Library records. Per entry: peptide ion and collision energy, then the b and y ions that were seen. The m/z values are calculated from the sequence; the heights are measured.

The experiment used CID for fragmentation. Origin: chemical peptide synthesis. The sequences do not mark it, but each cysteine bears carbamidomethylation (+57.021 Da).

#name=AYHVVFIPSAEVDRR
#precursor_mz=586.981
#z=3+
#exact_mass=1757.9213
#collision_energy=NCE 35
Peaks
166.114 14 y2++
331.220 56 y2+
372.167 197 b3+
373.201 42 y6++
465.244 70 y8++
471.235 127 b4+
521.786 56 y9++
570.303 56 b5+
595.320 183 y10++
644.854 999 y11++
694.388 788 y12++
717.372 14 b6+
762.918 183 y13++
830.456 14 b7+
1428.716 28 b13+
END

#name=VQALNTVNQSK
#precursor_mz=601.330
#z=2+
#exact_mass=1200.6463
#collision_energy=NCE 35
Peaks
228.134 260 b2+
234.145 50 y2+
299.171 230 b3+
362.203 40 y3+
412.255 110 b4+
476.246 270 y4+
487.767 10 y9++
526.298 50 b5+
551.796 110 y10++
575.315 160 y5+
627.346 30 b6+
676.362 190 y6+
726.414 70 b7+
790.405 500 y7+
840.457 20 b8+
903.489 300 y8+
968.516 60 b9+
974.527 999 y9+
1055.548 30 b10+
END

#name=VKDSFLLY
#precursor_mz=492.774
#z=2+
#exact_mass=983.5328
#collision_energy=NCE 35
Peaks
182.081 410 y1+
228.171 50 b2+
295.165 230 y2+
402.237 110 b7++
408.249 60 y3+
430.230 30 b4+
555.318 30 y4+
577.298 110 b5+
690.382 320 b6+
757.377 60 y6+
803.466 999 b7+
885.472 30 y7+
END